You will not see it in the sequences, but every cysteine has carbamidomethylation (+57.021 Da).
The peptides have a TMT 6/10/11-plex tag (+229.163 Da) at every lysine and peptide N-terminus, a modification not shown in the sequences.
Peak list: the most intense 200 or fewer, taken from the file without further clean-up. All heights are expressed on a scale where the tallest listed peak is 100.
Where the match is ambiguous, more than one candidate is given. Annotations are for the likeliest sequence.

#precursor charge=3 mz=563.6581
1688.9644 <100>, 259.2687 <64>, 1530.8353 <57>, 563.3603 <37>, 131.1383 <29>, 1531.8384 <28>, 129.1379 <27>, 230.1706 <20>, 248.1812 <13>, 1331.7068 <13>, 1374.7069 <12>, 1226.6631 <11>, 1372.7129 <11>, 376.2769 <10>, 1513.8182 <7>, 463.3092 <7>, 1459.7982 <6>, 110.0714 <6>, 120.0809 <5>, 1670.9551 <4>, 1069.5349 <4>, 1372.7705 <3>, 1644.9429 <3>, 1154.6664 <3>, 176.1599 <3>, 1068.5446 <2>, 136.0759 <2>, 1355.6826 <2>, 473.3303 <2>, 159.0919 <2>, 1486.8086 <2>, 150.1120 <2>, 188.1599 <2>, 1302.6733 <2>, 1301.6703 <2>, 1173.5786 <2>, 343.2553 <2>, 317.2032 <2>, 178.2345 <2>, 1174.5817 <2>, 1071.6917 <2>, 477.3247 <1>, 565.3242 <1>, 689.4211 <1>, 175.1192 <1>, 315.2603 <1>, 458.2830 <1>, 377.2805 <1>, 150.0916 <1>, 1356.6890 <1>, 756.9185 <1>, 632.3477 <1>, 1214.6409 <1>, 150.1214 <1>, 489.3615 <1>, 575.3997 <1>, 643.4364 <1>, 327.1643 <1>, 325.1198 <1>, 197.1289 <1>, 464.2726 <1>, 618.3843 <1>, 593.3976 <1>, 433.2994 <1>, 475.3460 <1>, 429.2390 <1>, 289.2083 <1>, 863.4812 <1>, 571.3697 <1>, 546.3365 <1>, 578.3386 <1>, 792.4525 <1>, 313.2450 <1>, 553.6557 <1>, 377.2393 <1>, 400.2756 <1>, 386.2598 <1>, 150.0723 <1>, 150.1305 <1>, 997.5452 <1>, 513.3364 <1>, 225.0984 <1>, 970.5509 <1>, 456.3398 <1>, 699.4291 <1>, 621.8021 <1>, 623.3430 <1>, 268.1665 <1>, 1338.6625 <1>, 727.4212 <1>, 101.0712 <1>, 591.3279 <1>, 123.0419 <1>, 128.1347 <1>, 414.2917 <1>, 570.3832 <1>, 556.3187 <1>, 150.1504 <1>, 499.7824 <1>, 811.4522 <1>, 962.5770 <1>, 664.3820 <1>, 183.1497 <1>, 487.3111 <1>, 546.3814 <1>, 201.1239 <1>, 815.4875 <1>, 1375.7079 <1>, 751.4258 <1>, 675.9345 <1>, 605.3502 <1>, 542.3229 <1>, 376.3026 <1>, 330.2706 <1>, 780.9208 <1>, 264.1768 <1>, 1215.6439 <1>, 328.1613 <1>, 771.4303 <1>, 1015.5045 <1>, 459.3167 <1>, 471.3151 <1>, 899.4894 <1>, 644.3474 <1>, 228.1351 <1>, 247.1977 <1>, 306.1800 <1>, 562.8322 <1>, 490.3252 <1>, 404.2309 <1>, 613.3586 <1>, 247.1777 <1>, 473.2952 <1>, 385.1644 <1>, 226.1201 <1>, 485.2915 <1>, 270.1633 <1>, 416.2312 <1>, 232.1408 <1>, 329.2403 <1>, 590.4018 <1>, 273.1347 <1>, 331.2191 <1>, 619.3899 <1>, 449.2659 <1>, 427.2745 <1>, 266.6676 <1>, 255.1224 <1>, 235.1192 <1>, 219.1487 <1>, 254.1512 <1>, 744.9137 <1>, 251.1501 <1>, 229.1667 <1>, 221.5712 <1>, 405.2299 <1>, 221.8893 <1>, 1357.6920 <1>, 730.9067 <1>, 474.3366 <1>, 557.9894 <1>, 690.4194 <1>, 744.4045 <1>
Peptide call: no peptide assigned
Neutral mass: 1687.952 Da

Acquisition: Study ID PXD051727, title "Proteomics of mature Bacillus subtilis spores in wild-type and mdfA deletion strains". Source organism: Bacillus subtilis PY79. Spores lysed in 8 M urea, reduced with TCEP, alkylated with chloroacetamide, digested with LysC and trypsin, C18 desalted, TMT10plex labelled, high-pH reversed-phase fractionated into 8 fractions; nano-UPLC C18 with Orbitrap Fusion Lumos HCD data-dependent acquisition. Enzyme: trypsin.